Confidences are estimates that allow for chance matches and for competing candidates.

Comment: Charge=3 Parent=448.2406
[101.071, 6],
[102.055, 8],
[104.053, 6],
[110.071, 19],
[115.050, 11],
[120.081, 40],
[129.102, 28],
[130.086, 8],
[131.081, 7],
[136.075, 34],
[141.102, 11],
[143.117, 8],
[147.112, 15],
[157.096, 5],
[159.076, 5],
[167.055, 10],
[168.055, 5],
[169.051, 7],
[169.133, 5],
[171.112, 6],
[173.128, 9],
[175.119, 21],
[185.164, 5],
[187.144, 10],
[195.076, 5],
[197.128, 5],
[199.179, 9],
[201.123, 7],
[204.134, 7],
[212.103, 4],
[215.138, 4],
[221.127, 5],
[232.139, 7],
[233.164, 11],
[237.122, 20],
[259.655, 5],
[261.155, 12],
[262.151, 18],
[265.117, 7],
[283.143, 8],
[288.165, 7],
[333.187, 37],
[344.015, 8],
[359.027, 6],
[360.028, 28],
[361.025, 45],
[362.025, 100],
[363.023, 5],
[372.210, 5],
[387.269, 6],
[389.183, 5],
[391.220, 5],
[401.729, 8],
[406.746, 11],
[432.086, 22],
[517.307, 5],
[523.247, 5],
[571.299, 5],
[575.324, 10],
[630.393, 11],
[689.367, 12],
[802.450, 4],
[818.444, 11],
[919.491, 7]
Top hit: NPESLLNK(+114.04)ASR - almost certain
PTMs: a diglycine remnant of ubiquitin on K8; Mass error: -0.1 ppm; Cleavages seen: 7 of 10; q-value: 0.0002; Order not fixed by the main ion series: N1-P2, E3-L5
Identified fragments: 102.055 is immonium E; 175.119 is y1; 195.076 is b2-NH3; 212.103 is b2; 262.151 is y2; 288.165 is y4(2+); 333.187 is y3; 401.729 is y6(2+); 523.247 is b5-H2O; 575.324 is y4; 689.367 is y5; 802.450 is y6

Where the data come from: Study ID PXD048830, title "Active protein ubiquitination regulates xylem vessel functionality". Species of origin: Arabidopsis thaliana. Digestion enzyme: trypsin. MS/MS on Q Exactive Plus, fragmentation by HCD.